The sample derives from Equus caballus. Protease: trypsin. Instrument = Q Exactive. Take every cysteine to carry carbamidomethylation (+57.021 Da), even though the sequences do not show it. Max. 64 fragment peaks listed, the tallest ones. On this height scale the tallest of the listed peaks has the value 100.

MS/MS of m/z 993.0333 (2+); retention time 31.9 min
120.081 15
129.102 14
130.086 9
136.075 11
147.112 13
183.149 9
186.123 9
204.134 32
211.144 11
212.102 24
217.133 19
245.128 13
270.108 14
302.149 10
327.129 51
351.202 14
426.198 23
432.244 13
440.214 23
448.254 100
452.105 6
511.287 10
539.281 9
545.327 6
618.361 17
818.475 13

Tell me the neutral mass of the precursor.
1984.052 Da = 2 × (m/z − 1.00728).

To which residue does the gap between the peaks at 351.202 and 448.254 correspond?
Gap of 97.052 observed, consistent with residue mass 97.053 for proline (P).

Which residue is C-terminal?
K (lysine).

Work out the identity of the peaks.
147.112 (y(1)), 204.134 (y(2)), 351.202 (y(3)), 448.254 (y(4)), 618.361 (y(6)), 818.475 (y(8)), 211.144 (b(2)), 440.214 (b(4)), 539.281 (b(5)), 129.102 (y(1)-H2O), 130.086 (y(1)-NH3), 186.123 (y(2)-H2O), 183.149 (a(2)), 511.287 (a(5)), 212.102 (internal PN), 217.133 (internal PF-CO), 245.128 (internal PF), 302.149 (internal PFG), 327.129 (internal PND), 426.198 (internal PNDV), 120.081 (immonium F)

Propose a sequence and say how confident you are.
LPNDVTEGEVISLGLPFGK [near certain]

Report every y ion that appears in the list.
y1, y2, y3, y4, y6 and y8.